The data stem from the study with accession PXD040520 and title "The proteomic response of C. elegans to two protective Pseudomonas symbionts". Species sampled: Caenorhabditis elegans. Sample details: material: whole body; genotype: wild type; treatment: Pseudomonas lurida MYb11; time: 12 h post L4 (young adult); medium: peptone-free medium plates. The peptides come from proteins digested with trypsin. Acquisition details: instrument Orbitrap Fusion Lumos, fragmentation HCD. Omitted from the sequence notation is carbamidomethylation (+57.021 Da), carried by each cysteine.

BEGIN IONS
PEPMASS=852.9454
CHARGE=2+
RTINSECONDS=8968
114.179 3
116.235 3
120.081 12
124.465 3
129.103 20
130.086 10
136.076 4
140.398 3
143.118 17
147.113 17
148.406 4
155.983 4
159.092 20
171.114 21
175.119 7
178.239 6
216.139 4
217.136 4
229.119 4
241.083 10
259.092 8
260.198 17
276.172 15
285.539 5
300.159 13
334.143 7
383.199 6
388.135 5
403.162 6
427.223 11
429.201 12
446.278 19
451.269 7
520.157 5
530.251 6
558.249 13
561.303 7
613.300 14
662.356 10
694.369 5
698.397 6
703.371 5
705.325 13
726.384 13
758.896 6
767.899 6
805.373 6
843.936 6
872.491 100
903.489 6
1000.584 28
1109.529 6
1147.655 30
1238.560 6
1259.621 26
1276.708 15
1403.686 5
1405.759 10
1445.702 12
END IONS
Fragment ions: 147.113: y1 +K, 260.198: y2 +L, 446.278: y3 +W, 561.303: y4 +D, 662.356: y5 +T, 872.491: y7 +PL, 1000.584: y8 +K, 1147.655: y9 +F, 1276.708: y10 +E, 1405.759: y11 +E, 703.371: y11^2, 767.899: y12^2 +E, 171.114: b2 +GL, 300.159: b3 +E, 429.201: b4 +E, 558.249: b5 +E, 1259.621: b11, 1445.702: b12 +W, 129.103: y1-H2O, 130.086: y1-NH3, 694.369: y11-H2O^2, 758.896: y12-H2O^2, 143.118: a2, 530.251: a5, 843.936: p-H2O^2, 241.083: internal EE-H2O, 259.092: internal EE, 276.172: internal FK, 388.135: internal EEE, 403.162: internal TDW, 427.223: internal PLTD, 613.300: internal PLTDW, 726.384: internal PLTDWL, 120.081: imm(F), 159.092: imm(W)
Candidate: GLEEEFKPLTDWLK - secure, 99%
PTMs: none | Calculated monoisotopic mass: 1703.8770 Da | Mass error: -0.5 ppm | Intensity explained: 81% | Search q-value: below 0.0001 | From protein: Endoplasmin homolog (enpl-1, Q22235) | Organism: Caenorhabditis elegans | Order not shown by the fragments: G1-L2, P8-L9